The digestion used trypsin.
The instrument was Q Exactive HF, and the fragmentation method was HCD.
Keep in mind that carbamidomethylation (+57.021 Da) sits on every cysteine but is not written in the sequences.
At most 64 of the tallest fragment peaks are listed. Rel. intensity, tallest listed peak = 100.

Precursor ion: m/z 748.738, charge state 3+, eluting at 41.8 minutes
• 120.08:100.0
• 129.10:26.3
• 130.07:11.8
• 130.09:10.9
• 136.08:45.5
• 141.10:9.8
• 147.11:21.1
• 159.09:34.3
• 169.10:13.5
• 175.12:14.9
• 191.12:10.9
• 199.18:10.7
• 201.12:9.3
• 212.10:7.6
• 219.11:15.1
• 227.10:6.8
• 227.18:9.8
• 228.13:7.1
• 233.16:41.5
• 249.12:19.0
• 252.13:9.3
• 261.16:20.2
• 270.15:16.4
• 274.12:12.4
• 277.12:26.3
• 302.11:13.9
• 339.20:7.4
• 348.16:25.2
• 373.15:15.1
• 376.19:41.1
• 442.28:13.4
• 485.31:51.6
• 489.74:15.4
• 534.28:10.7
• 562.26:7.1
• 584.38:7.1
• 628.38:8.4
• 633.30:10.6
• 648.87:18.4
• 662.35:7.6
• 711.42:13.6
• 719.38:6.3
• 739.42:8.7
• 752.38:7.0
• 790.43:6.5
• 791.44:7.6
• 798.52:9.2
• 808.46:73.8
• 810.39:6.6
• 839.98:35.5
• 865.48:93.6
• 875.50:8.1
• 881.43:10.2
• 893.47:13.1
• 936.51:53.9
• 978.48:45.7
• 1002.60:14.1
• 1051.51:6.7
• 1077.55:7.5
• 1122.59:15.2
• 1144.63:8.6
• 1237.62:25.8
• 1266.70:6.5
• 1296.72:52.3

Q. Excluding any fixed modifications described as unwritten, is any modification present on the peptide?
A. No modifications to list.

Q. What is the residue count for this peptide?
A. 21 residues.

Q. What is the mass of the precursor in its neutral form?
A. 2243.192 Da [(m/z − 1.00728) × 3].

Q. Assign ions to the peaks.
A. 120.08 = immonium F; 175.12 = y1; 249.12 = a2; 252.13 = internal-PAT-18; 270.15 = internal-PAT; 277.12 = b2; 348.16 = b3; 442.28 = y4; 628.38 = y6; 648.87 = y12^2+; 752.38 = b14^2+; 839.98 = y16^2+; 875.50 = y17^2+; 1296.72 = y12

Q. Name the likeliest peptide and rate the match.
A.
1. FEAFAPATLPNTDKISVPLGR (confidence 99%)
Further peaks fit a co-eluting peptide: FLDWAGPPEPLQK [z=2] - 147.11 = y1; 261.16 = b2; 376.19 = b3; 485.31 = y4; 633.30 = b5; 808.46 = y7; 865.48 = y8; 936.51 = y9; 1122.59 = y10; 1237.62 = y11